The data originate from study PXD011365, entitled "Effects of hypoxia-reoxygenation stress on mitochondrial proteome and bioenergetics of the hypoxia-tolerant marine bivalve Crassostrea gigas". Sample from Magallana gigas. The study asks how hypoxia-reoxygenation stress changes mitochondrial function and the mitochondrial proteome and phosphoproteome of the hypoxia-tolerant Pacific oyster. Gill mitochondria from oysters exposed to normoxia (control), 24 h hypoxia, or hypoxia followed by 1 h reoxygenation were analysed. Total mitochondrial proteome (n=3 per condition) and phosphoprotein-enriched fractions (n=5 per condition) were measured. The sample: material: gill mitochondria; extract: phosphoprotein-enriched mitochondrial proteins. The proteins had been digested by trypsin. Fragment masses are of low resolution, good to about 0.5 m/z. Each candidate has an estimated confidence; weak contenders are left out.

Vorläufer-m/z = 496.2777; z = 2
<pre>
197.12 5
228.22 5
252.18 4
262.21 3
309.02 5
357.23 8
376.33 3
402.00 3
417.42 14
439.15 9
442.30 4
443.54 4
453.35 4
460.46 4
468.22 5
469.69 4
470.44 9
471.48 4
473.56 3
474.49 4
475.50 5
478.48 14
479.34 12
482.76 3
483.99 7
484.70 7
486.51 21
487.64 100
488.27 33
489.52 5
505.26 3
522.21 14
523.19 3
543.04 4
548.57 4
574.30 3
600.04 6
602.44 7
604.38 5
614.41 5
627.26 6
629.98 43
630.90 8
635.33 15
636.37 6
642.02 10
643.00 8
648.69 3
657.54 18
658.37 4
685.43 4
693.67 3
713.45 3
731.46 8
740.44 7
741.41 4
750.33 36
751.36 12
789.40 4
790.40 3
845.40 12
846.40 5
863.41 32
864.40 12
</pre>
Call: KIDLPYDK 0.99
Bond coverage: 5 of 7
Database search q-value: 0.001
Residues the ladder does not order: P5-D7
Fragment matches: b3 (357.23); a4 (442.30); prec-H2O++ (487.64); y4-NH3 (505.26); y4 (522.21); y4 13C (523.19); y5 (635.33); y5 13C (636.37); b6-NH3 (713.45); y6 (750.33); y6 13C (751.36); b7 (845.40); y7 (863.41); y7 13C (864.40)